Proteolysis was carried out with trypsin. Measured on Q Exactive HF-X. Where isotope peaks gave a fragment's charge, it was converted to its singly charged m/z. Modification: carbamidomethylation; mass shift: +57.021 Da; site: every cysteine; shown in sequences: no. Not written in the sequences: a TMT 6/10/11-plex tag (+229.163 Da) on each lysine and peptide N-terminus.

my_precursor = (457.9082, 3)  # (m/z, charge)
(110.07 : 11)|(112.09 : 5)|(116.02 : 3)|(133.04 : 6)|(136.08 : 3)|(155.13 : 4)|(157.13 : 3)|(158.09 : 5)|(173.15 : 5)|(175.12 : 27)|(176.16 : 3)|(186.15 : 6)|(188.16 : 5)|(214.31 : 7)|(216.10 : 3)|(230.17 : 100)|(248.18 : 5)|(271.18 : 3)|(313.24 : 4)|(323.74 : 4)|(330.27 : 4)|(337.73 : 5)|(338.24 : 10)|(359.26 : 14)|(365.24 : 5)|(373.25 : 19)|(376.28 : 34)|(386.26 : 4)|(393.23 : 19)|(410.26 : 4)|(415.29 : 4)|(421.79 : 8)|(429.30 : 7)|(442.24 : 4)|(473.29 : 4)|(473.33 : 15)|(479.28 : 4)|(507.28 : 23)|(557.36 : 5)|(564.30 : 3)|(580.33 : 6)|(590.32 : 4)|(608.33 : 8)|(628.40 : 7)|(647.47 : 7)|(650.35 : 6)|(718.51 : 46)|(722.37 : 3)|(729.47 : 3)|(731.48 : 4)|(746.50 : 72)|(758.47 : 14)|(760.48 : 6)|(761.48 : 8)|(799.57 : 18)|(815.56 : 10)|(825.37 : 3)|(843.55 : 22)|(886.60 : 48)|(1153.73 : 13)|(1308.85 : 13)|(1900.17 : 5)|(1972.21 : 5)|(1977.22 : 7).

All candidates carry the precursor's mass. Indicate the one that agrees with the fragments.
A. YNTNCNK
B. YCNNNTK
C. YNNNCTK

A, peptide YNTNCNK.

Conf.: 0.95
Fragment ions: 230.17 [intact tag] | 376.28 [y1] | 507.28 [b2] | 393.23 [b1] | 608.33 [b3] | 133.04 [imm(C(cam))] | 650.35 [y3] | 580.33 [a3] | 365.24 [a1] | 473.29 [y2-NH3] | 590.32 [b3-H2O] | 479.28 [a2] | 722.37 [b4] | 136.08 [imm(Y)]